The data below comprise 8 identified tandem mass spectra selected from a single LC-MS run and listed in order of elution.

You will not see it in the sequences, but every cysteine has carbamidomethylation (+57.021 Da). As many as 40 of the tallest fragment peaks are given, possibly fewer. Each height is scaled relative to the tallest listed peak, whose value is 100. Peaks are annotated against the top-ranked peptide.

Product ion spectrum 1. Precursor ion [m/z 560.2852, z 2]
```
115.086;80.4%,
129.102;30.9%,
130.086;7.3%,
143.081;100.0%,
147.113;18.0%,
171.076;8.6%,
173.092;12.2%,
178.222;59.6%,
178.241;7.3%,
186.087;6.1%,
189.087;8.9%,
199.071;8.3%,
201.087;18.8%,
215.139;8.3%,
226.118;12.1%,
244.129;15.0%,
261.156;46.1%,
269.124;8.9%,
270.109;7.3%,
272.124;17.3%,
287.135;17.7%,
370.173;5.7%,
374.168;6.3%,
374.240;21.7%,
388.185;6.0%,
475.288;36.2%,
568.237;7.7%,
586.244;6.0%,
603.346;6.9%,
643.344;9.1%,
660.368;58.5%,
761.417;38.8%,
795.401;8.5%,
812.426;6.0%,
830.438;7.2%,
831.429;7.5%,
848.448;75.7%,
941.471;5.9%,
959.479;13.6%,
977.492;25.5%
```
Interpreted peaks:
ion	m/z
y1	147.113
y2	261.156
y3	374.240
y4	475.288
y5	603.346
y6	660.368
y7	761.417
y8	848.448
y9	977.492
b2	143.081
b3	272.124
y1-H2O	129.102
y1-NH3	130.086
y6-NH3	643.344
y8-H2O	830.438
y8-NH3	831.429
y9-H2O	959.479
a2	115.086
a3	244.129
internal ST-H2O	171.076
internal AE-CO	173.092
internal GQ	186.087
internal ST	189.087
internal AE	201.087
internal TL	215.139
internal TGQ-H2O	269.124
internal TGQ	287.135
internal STGQ	374.168
internal TGQT	388.185
Peptide candidates: {"AAESTGQTLNK": 0.99}
Share of listed intensity explained: 84%
Source protein: Protein HIRA (HIRA, Q9LXN4)
Residues: 452-462

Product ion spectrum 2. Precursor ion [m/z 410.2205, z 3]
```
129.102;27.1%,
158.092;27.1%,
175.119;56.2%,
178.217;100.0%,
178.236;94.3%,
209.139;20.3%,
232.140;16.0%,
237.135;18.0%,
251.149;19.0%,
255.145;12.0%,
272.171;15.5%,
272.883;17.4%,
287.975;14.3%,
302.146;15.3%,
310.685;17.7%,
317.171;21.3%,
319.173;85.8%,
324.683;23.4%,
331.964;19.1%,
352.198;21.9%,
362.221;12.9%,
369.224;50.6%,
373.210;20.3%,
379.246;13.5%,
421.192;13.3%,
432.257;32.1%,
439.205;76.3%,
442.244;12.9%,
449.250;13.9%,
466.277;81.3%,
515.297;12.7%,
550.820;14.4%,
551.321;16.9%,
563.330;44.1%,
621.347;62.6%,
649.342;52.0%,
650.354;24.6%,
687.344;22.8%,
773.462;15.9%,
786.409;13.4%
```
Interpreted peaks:
ion	m/z
y1	175.119
y2	232.140
y3	319.173
y4	432.257
b3	379.246
y1-NH3	158.092
y3-NH3	302.146
y5-CH4SO	515.297
y7-CH4SO	687.344
y8-CH4SO	786.409
b3-NH3	362.221
b6-NH3 2+	317.171
Peptide candidates: {"KLHVGDM[+15.9949]ISGR": 0.99}
Share of listed intensity explained: 26%
Apparently also in the isolation window: QGGGRPLPPPPR, 3+, precursor 410.24. Ions: y2 272.171, y3 369.224, y4 466.277, y5 563.330, y7 773.462

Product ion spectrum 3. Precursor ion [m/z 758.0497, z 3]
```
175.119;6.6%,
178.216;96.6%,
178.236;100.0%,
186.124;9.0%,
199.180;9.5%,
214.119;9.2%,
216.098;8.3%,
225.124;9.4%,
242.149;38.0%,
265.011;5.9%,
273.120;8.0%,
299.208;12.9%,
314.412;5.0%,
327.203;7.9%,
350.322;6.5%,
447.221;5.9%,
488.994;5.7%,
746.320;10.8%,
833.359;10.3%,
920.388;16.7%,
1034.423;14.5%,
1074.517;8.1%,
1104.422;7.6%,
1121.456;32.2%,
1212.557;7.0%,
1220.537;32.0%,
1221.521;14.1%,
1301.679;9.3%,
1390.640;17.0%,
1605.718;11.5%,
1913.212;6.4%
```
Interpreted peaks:
ion	m/z
y6	746.320
y7	833.359
y8	920.388
y9	1034.423
y10	1121.456
y11	1220.537
y13	1390.640
y15	1605.718
b2	242.149
y10-NH3	1104.422
b2-NH3	225.124
internal GGV	214.119
internal SQG	273.120
internal LGGV	327.203
Peptide candidates: {"LQLGGVVSQGIVSNSSSSCQHK": 0.90}
Share of listed intensity explained: 42%

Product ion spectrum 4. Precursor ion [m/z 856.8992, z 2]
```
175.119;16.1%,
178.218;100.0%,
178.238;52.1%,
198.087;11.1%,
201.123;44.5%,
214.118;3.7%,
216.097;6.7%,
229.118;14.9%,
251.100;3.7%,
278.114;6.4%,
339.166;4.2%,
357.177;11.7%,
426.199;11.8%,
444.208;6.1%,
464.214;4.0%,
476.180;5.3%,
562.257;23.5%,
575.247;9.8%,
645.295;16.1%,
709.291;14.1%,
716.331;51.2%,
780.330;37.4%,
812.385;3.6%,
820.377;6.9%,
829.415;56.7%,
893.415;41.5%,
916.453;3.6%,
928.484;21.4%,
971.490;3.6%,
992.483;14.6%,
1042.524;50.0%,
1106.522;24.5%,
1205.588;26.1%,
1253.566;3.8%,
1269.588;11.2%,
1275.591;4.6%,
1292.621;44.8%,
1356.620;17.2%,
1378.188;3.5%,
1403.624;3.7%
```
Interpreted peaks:
ion	m/z
y1	175.119
y5	562.257
y6	709.291
y7	780.330
y8	893.415
y9	992.483
y10	1106.522
y11	1269.588
y12	1356.620
b2	229.118
b3	357.177
b4	444.208
b7	820.377
y6-CH4SO	645.295
y7-CH4SO	716.331
y8-CH4SO	829.415
y9-CH4SO	928.484
y10-CH4SO	1042.524
y11-CH4SO	1205.588
y12-CH4SO	1292.621
b3-H2O	339.166
b4-H2O	426.199
a2	201.123
internal SYNV	464.214
Peptide candidates: {"DLQSYNVIAM[+15.9949]GSQDR": 0.99}
Share of listed intensity explained: 72%

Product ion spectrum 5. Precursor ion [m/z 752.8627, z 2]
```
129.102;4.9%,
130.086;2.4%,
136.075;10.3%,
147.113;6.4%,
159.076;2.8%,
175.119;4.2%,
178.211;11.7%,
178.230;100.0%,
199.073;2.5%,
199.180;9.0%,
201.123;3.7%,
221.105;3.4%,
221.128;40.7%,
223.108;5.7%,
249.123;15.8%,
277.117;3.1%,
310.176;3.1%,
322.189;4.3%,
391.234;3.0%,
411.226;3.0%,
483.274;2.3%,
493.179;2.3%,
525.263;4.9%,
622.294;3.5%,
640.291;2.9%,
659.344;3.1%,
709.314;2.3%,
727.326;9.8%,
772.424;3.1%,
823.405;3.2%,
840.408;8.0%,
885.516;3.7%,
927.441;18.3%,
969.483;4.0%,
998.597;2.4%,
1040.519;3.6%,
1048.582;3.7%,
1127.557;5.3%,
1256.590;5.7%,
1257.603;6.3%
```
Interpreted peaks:
ion	m/z
y1	147.113
y2	310.176
y3	411.226
y4	525.263
y5	640.291
y6	727.326
y7	840.408
y8	927.441
y9	1040.519
y10	1127.557
y11	1256.590
b2	249.123
y1-H2O	129.102
y1-NH3	130.086
y6-H2O	709.314
a2	221.128
internal SL	201.123
internal FE	277.117
imm(Y)	136.075
y11 iso1	1257.603
Peptide candidates: {"TFESLSLSDNTYK": 0.99}
Share of listed intensity explained: 47%

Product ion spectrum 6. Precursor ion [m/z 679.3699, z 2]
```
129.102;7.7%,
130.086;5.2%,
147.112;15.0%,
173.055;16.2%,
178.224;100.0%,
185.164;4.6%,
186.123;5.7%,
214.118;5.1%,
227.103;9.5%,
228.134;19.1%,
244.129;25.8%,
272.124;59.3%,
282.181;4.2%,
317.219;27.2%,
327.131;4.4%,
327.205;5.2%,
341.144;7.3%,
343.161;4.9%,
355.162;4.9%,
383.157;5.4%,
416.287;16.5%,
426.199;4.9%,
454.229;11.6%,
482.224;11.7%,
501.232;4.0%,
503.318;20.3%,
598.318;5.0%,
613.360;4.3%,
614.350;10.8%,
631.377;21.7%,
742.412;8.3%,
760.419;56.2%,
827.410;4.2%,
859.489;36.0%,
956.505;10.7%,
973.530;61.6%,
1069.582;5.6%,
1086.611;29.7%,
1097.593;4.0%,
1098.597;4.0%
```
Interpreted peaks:
ion	m/z
y1	147.112
y3	317.219
y4	416.287
y5	503.318
y6	631.377
y7	760.419
y8	859.489
y9	973.530
y10	1086.611
b2	173.055
b3	272.124
b6	598.318
y1-H2O	129.102
y1-NH3	130.086
y6-H2O	613.360
y6-NH3	614.350
y7-H2O	742.412
y9-NH3	956.505
y10-NH3	1069.582
b5-NH3	482.224
a3	244.129
internal NV-CO	186.123
internal NV	214.118
internal LN	228.134
internal VLN	327.205
internal NVE	343.161
Peptide candidates: {"DGVLNVEQSVGIK": 0.99}
Share of listed intensity explained: 74%

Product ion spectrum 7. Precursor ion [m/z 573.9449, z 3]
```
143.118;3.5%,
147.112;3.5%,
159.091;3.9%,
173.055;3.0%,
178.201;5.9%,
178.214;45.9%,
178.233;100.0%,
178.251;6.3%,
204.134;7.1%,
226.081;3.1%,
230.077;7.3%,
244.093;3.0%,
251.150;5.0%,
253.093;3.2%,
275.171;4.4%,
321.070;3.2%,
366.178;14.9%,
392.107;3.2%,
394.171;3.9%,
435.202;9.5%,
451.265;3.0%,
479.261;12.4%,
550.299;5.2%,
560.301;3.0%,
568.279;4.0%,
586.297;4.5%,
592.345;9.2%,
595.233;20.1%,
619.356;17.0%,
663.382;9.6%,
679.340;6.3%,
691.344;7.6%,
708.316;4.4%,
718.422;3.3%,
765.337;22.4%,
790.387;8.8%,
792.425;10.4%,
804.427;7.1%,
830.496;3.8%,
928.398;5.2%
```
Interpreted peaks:
ion	m/z
y1	147.112
y2	204.134
y3	275.171
y4	435.202
y5	595.233
y6	708.316
y7	765.337
y8	928.398
b2	251.150
b3	366.178
b4	479.261
b5	592.345
b6	663.382
b7	792.425
a4	451.265
internal CCA	392.107
Peptide candidates: {"LHDLLAEYGLCCAGK": 0.99}
Share of listed intensity explained: 35%
Apparently also in the isolation window: DGGLLMQLDGK, 2+, precursor 573.80. Ions: b2 173.055, b3 230.077, y5 560.301, y6 691.344, y7 804.427

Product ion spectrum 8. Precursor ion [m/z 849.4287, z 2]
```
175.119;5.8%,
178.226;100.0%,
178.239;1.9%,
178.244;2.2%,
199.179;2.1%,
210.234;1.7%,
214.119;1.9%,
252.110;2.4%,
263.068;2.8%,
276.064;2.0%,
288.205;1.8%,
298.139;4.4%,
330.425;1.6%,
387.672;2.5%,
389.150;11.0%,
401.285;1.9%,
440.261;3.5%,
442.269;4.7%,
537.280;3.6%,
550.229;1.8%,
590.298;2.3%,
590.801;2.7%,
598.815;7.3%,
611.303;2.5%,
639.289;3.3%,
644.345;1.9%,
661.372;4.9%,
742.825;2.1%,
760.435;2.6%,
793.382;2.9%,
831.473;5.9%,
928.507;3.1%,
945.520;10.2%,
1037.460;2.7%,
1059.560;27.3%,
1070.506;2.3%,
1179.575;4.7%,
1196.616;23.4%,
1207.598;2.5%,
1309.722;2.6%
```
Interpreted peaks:
ion	m/z
y1	175.119
y2	288.205
y3	401.285
y5	661.372
y6	760.435
y7	831.473
y8	945.520
y9	1059.560
y10	1196.616
y10 2+	598.815
y11	1309.722
b3	389.150
b5	639.289
y5-NH3	644.345
y8-NH3	928.507
y10-NH3	1179.575
y10-NH3 2+	590.298
internal HN	252.110
internal DC	276.064
y10-NH3 2+ iso1	590.801
Peptide candidates: {"IDCIHNNAVMELLR": 0.99}
Share of listed intensity explained: 46%
Source protein: Probable nucleolar protein 5-2 (NOP5-2, Q9MAB3)
Residues: 103-116

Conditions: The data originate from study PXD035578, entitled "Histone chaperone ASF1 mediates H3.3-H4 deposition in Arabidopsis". Material from Arabidopsis thaliana was analysed. The sample: strain: Col-0; method: IP-MS, 140 min gradient, Orbitrap. Protein cleavage by trypsin. Fragment ions were generated by HCD.